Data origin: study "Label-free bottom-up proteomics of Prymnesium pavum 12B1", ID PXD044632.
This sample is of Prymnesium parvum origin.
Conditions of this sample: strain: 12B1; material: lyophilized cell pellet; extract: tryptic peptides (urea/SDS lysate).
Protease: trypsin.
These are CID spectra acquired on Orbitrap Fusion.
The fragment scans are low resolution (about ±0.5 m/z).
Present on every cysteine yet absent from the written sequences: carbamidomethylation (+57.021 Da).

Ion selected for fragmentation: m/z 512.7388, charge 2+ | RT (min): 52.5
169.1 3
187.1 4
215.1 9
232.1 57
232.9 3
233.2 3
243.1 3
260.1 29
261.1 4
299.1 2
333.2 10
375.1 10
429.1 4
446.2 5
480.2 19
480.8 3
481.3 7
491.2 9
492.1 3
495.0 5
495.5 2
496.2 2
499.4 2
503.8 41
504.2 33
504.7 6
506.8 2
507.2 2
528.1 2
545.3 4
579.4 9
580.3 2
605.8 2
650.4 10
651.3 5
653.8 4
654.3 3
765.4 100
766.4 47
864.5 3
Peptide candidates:
1. CVDAVFGEK: firm, 99%
Mods: only the fixed ones
Molecular formula: C44H69N11O15S
Monoisotopic mass: 1023.4695 Da
Explained intensity: 75%
Protein: Uncharacterized protein (AB1Y20_000018, A0AB34K4N4)
Protein's organism: Prymnesium parvum
Observed mass: 1023.463 Da
Residues the ladder does not order: G7-K9
Fragment matches: 333.2 [y3], 480.2 [y4], 579.4 [y5], 650.4 [y6], 765.4 [y7], 864.5 [y8], 260.1 [b2], 375.1 [b3], 446.2 [b4], 545.3 [b5], 243.1 [b2-17], 232.1 [a2], 503.8 [precursor-18^2+], 580.3 [y5 isotope], 651.3 [y6 isotope], 766.4 [y7 isotope]